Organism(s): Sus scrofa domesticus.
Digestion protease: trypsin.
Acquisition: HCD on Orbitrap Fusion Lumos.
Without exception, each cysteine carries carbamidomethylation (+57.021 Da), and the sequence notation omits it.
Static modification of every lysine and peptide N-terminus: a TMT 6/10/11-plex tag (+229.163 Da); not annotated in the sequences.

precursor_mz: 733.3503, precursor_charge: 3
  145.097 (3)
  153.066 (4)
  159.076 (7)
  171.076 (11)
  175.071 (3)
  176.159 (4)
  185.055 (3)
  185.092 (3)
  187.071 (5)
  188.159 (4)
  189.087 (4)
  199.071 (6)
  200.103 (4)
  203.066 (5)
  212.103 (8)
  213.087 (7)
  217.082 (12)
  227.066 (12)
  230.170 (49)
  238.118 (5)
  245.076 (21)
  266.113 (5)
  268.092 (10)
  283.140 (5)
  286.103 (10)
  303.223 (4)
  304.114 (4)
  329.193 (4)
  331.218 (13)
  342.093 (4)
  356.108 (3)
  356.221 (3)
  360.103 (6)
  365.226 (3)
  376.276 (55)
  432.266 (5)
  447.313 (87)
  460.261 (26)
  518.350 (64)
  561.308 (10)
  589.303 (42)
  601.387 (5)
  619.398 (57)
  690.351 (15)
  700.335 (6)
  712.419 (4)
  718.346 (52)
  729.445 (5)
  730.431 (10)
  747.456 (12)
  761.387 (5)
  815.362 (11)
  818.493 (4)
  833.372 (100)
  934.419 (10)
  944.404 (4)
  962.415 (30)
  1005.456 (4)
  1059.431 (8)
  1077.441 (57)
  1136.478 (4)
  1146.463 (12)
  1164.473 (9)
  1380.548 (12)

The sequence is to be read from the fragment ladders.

A neutral mass of 2197.029 Da follows from the precursor at m/z 733.3503 with charge 3+.

y ladder from the C-terminus, baseline water + proton = 19.018:
y1 376.276: +357.258 = K(+229.16)
y2 447.313: +71.037 = A
y3 518.350: +71.037 = A
y4 619.398: +101.048 = T
y5 747.456: +128.058 = Q
y6 818.493: +71.037 = A
Interval from the last y ion to the full peptide (MH+): 1379.54 = a gap that this step does not resolve

For the b series, read from the N-terminus and start from a proton (1.007):
b1 331.218: +330.211 = T with the terminal +229.16
b2 460.261: +129.043 = E
b3 589.303: +129.042 = E
b4 718.346: +129.043 = E
b5 833.372: +115.026 = D
b6 962.415: +129.043 = E
b7 1077.441: +115.026 = D
b8 1164.473: +87.032 = S
b10 1380.548: +216.075 = tentatively D + T, or E + S, order unknown

Together the steps give TEEEDEDS<216.075>AQTAAK, with each open stretch written as its mass.

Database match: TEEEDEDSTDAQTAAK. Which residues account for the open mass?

TD weighs 216.075, for the gap of 216.075.
Calculated mass 2197.028 Da; observed 2197.029 Da.

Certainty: 99%
Annotated peaks: 376.276 [y1] | 447.313 [y2] | 518.350 [y3] | 619.398 [y4] | 747.456 [y5] | 818.493 [y6] | 561.308 [y9 2+] | 934.419 [y15 2+] | 331.218 [b1] | 460.261 [b2] | 589.303 [b3] | 718.346 [b4] | 833.372 [b5] | 962.415 [b6] | 1077.441 [b7] | 1164.473 [b8] | 1380.548 [b10] | 601.387 [y4-H2O] | 729.445 [y5-H2O] | 730.431 [y5-NH3] | 365.226 [y5-H2O 2+] | 700.335 [b4-H2O] | 815.362 [b5-H2O] | 944.404 [b6-H2O] | 1059.431 [b7-H2O] | 1146.463 [b8-H2O] | 303.223 [a1] | 432.266 [a2] | 690.351 [a4] | 1136.478 [a8] | 159.076 [int. DA-CO] | 171.076 [int. ST-H2O] | 175.071 [int. DS-CO] | 185.055 [int. DS-H2O] | 187.071 [int. DA] | 189.087 [int. ST] | 199.071 [int. TD-H2O] | 200.103 [int. AQ] | 203.066 [int. DS] | 217.082 [int. TD] | 227.066 [int. ED-H2O] | 245.076 [int. ED] | 286.103 [int. DST-H2O] | 304.114 [int. DST] | 342.093 [int. DED-H2O] | 360.103 [int. DED] | 230.170 [cleaved tag]